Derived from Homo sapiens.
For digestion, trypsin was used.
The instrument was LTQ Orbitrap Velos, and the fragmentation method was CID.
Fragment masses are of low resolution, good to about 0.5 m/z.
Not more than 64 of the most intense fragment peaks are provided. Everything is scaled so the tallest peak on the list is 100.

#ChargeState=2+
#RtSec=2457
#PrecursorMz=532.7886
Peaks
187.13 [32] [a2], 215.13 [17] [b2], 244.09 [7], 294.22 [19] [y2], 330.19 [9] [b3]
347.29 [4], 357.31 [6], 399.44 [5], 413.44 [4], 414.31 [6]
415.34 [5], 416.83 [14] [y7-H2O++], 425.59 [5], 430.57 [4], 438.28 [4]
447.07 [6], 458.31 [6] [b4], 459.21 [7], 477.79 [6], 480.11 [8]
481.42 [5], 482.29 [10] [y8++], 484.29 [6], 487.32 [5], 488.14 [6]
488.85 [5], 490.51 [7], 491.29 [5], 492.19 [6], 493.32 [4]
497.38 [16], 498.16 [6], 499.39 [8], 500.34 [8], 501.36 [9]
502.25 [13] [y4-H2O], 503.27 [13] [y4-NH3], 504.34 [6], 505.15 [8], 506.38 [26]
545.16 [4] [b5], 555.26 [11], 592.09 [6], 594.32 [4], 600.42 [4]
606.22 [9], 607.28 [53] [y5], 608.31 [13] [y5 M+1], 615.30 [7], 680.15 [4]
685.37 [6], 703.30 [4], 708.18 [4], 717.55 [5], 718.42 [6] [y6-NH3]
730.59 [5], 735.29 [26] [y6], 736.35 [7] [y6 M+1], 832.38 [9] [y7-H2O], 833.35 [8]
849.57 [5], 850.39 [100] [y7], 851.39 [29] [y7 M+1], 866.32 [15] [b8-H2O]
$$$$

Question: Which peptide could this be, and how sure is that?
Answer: TLDQSPELR(+6)
Confidence in the match: 0.99

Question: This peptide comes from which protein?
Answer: Serine/threonine-protein kinase mTOR (MTOR, P42345), residues 1162 to 1170.

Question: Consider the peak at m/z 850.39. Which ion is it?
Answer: For m/z 850.39, the assignment is y7: the last 7 residues (DQSPELR), charge 1+.

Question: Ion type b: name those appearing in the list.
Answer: b2, b3, b4 and b5.